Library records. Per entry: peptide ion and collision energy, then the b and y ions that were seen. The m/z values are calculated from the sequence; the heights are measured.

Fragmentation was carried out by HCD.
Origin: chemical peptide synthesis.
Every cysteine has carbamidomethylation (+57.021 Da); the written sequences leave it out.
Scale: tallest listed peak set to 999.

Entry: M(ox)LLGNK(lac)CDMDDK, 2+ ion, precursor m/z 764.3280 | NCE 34
147.113  587 y1
261.127  999 b2
262.140  493 y2
374.211  812 b3
377.167  223 y3
508.207  318 y4
623.234  349 y5
1154.445  202 y9

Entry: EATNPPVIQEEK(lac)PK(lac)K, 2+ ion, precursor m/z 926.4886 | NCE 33
147.113  91 y1
201.087  112 b2
302.135  75 b3
347.229  53 y2
416.178  42 b4
444.282  548 y3
572.316  26 y8++
644.398  135 y4
670.377  78 y10++
718.903  999 y11++
773.440  82 y5
902.483  87 y6
1030.542  139 y7
1143.626  200 y8
1242.694  51 y9
1339.747  402 y10
1436.800  414 y11

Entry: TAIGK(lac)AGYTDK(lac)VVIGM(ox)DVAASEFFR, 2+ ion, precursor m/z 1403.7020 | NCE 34
173.092  261 b2
175.119  898 y1
286.176  121 b3
322.187  110 y2
343.198  133 b4
469.256  539 y3
543.314  166 b5
598.298  240 y4
685.330  699 y5
756.367  390 y6
827.405  581 y7
926.473  999 y8
935.483  209 b9
1041.500  428 y9
1245.557  744 y11
1358.641  427 y12
1457.709  417 y13
1556.778  188 y14
1756.894  155 y15

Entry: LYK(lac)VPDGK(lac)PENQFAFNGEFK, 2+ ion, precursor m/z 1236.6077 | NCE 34
147.113  55 y1
277.155  125 b2
294.181  257 y2
477.271  999 b3
480.245  91 y4
594.288  60 y5
741.357  124 y6
812.394  122 y7
959.462  97 y8
1201.564  56 y10
1427.659  322 y12
1684.797  57 y14

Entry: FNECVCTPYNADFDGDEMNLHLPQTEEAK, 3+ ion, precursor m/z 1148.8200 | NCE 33
147.113  103 y1
218.150  112 y2
262.119  311 b2
391.161  180 b3
476.235  62 y4
551.192  60 b4
577.283  107 y5
802.394  999 y7
856.401  55 y15++
915.478  200 y8
987.449  58 y17++
1052.537  200 y9
1267.561  147 y22++